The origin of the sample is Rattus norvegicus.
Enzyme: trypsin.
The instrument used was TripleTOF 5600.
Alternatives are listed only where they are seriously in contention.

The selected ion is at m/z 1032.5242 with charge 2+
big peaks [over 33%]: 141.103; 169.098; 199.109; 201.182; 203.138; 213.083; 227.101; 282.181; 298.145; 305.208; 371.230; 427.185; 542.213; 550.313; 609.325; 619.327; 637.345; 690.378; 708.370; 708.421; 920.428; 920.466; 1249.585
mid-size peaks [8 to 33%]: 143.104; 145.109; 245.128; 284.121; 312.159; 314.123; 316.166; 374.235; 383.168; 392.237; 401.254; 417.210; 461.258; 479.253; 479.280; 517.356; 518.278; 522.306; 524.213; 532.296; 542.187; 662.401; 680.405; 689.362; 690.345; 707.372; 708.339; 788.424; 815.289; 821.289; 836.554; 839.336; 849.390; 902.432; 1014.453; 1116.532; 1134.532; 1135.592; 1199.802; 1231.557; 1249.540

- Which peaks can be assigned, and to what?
  203.14 -> y(2) | 282.18 -> internal PAL | 284.12 -> internal APD | 316.17 -> internal AFP | 371.23 -> y(4) | 392.24 -> b(1) | 427.19 -> internal PDVD | 461.26 -> b(2)-H2O | 479.28 -> b(2) | 532.30 -> b(3)-H2O | 550.31 -> b(3) | 619.33 -> b(4)-H2O | 637.35 -> b(4) | 690.38 -> b(5)-H2O | 708.37 -> b(5) | 920.47 -> b(7) | 1116.53 -> b(9)-H2O | 1231.56 -> b(10)-H2O | 1249.59 -> b(10)

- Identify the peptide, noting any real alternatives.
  {"(+304.21)-SSASAPDVDDPEAFPALA": "99%"}

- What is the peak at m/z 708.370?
  m/z 708.370 represents b(5), namely the first 5 residues (SSASA), charge 1+.

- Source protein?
  SERPINE1 mRNA-binding protein 1 (Serbp1, Q6AXS5), residues 390 to 407.

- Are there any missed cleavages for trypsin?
  The peptide contains none.